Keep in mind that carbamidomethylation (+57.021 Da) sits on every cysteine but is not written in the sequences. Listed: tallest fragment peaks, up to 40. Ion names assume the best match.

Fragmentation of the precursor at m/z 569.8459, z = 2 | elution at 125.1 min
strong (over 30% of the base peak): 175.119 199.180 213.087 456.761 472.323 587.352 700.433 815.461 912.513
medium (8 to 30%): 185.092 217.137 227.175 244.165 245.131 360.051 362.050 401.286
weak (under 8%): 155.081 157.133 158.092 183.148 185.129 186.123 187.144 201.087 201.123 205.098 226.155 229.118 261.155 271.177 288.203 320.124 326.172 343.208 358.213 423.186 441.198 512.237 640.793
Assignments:
* 912.513 = y8
* 815.461 = y7
* 700.433 = y6
* 456.761 = y8++
* 199.180 = a2
* 213.087 = int(PD)
* 472.323 = y4
* 587.352 = y5
* 175.119 = y1
* 185.092 = int(PD-CO)
* 227.175 = b2
* 401.286 = y3
* 441.198 = int(PDLD)
* 326.172 = int(LPD)
* 201.123 = int(DL-CO)
* 157.133 = int(AL-CO)
* 185.129 = int(AL)
* 271.177 = y2-NH3
* 158.092 = y1-NH3
* 229.118 = int(DL)
* 288.203 = y2
* 512.237 = int(PDLDA)
Peptide call: LLPDLDALLR
Match probability: 0.99
Modifications: none
Monoisotopic mass: 1137.6758 Da
Share of listed intensity explained: 85%
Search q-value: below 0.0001
Protein match: DNA 3'-5' helicase (SPO3873, Q5LLP9)
Taxon: Ruegeria pomeroyi
Order not shown by the fragments: none

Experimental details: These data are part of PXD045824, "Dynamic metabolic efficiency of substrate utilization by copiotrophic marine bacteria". The study's record names Alteromonas macleodii and Ruegeria pomeroyi DSS-3. The peptides come from proteins digested with trypsin. Instrument: Orbitrap Fusion.